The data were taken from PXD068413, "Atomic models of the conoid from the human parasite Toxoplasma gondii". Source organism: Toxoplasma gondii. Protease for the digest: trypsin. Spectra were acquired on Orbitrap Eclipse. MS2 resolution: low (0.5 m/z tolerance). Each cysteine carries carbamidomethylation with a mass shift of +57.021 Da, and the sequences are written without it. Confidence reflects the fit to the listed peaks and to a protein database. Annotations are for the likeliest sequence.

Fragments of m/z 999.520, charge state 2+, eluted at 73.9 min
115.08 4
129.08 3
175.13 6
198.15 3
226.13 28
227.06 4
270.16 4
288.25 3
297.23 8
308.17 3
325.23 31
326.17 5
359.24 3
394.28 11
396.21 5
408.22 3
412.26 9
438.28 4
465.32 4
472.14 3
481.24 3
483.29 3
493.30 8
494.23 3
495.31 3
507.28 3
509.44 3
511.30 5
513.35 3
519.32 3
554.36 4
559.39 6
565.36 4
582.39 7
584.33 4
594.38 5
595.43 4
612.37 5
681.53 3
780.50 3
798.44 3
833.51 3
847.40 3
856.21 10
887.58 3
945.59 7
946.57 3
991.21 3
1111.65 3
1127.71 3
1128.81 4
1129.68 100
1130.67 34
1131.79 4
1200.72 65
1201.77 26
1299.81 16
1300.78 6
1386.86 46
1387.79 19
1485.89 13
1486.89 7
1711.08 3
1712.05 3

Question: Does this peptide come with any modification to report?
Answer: No modifications to list.

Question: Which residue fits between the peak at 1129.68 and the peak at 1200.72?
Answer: With a residue mass of 71.04, alanine (A) matches the gap of 71.04.

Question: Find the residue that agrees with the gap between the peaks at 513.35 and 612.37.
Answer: The residue mass of valine (V) is 99.07, which matches the gap of 99.02.

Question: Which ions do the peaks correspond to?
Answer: 1129.68 [y10], 1200.72 [y11], 1386.86 [y13], 1130.67 [y10 13C], 1201.77 [y11 13C], 1387.79 [y13 13C], 1299.81 [y12], 1485.89 [y14], 856.21 [y16++], 1486.89 [y14 13C], 945.59 [y8], 559.39 [y5], 1300.78 [y12 13C], 612.37 [b6], 594.38 [b6-H2O], 565.36 [y10++], 270.16 [b3-H2O], 780.50 [b8-H2O], 1111.65 [y10-H2O], 495.31 [b5-H2O], 513.35 [b5], 798.44 [b8], 946.57 [y8 13C], 359.24 [y3], 681.53 [b7-H2O]

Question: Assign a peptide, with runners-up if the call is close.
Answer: SSLPQVSVAPSPCESLALR
Confidence: almost certain, 99%
Alternative assignments: nothing close

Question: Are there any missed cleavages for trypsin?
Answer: Zero missed sites.